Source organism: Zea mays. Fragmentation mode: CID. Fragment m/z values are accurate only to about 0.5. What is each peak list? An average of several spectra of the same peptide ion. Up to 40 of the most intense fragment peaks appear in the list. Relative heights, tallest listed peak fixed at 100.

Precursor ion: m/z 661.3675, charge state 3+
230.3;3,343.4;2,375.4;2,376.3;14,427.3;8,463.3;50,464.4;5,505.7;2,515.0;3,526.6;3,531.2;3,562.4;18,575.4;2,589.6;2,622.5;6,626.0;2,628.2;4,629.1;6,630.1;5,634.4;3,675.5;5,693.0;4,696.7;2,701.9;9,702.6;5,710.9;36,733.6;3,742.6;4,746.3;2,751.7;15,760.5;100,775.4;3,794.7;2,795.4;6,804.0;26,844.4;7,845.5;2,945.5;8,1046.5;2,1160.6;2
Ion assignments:
m/z 376.3: y1+
m/z 463.3: y2+
m/z 562.4: y3+
m/z 675.5: y4+
m/z 343.4: b1+
m/z 844.4: b6+
m/z 945.5: b7+
m/z 1046.5: b8+
m/z 1160.6: b9+
m/z 710.9: b11++
m/z 760.5: b12++
m/z 804.0: b13++
m/z 515.0: b8-H2O++
m/z 701.9: b11-H2O++
m/z 751.7: b12-H2O++
m/z 845.5: b6+ 13C
Top candidate: [+229.1629]-LSTDPTTTNM[+15.9949]LVSK[+229.1629]
Certainty: 99%
Competing matches: none in contention
Formula: C79[13C]8H150N18[15N]2O29S | Monoisotopic mass: 1981.0807 Da | Residues the ladder does not order: S2-T6